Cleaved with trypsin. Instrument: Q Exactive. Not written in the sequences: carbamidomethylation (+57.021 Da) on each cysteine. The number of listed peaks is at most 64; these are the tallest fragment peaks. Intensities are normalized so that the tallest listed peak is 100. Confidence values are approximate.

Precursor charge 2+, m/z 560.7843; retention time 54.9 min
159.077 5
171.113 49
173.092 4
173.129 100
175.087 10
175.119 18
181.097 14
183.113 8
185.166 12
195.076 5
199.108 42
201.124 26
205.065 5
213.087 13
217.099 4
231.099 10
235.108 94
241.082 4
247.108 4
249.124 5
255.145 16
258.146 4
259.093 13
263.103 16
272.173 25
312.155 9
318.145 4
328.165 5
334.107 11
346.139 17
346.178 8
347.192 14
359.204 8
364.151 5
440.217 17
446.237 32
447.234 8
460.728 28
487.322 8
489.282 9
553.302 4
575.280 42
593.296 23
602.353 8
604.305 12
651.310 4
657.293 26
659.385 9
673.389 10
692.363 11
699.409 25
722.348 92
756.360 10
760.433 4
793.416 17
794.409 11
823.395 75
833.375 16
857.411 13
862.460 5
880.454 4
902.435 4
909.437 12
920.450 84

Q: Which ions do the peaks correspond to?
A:
175.119  y1 +R
272.173  y2 +P
359.204  y3 +S
446.237  y4 +S
575.280  y5 +E
722.348  y6 +F
823.395  y7 +T
920.450  y8 +P
460.728  y8^2+
201.124  b2 +SI
255.145  y2-NH3
902.435  y8-H2O
183.113  b2-H2O
173.129  a2
171.113  int PT-CO
181.097  int PT-H2O
199.108  int PT
249.124  int TF
328.165  int PTF-H2O
346.139  int FES-H2O
346.178  int PTF
364.151  int FES

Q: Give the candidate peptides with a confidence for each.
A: SIPTFESSPR
Confidence in the match: near certain
Not ruled out: nothing close

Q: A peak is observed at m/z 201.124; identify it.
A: That peak, m/z 201.124, is b2: the first 2 residues (SI), charge 1+.

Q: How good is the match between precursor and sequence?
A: The calculated value is m/z 560.7853, and the resulting error is -1.8 ppm.

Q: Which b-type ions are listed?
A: b2.